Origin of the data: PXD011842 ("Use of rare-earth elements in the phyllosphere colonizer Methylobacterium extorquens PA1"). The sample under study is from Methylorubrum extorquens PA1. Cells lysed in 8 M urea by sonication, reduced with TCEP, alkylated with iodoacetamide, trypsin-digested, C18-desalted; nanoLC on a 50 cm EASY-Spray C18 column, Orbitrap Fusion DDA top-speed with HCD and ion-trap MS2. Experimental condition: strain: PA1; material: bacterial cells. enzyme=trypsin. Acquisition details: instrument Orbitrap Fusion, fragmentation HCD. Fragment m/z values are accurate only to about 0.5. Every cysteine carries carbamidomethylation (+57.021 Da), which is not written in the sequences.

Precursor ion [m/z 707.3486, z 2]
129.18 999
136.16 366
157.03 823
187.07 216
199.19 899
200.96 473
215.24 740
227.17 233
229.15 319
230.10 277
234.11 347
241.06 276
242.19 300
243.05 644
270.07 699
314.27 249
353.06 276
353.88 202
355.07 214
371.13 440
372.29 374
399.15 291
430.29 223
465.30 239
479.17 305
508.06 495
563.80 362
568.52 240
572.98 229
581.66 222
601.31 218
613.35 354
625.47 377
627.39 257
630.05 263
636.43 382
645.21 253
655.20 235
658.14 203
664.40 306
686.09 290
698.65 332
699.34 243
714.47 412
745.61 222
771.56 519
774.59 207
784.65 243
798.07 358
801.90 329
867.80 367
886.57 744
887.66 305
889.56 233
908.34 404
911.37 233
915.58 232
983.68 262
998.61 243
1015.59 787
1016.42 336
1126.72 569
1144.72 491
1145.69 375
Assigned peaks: 234.11 (y2 +SK) | 613.35 (y5 +EIH) | 714.47 (y6 +T) | 771.56 (y7 +G) | 886.57 (y8 +D) | 1015.59 (y9 +E) | 1144.72 (y10 +E) | 572.98 (y10²⁺) | 157.03 (b1 +[+43.0058]-L) | 270.07 (b2 +I) | 399.15 (b3 +E) | 998.61 (y9-NH3) | 242.19 (a2) | 129.18 (a1 or y1-H2O) | 371.13 (y3 or a3) | 698.65 (precursor-H2O²⁺) | 887.66 (y8+i) | 1016.42 (y9+i) | 1145.69 (y10+i)
Top candidate: [+43.0058]-LIEEDGTEIHSK 0.85
PTMs: carbamylation on the N-terminus; Chemical formula: C59H96N16O24; Monoisotopic mass: 1412.6783 Da; Precursor error: +3.0 ppm; Cleavages seen: 8 of 11; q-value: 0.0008; Protein's organism: Methylorubrum extorquens; Neutral mass: 1412.683 Da; Residues whose order the peaks leave open: E8-H10, S11-K12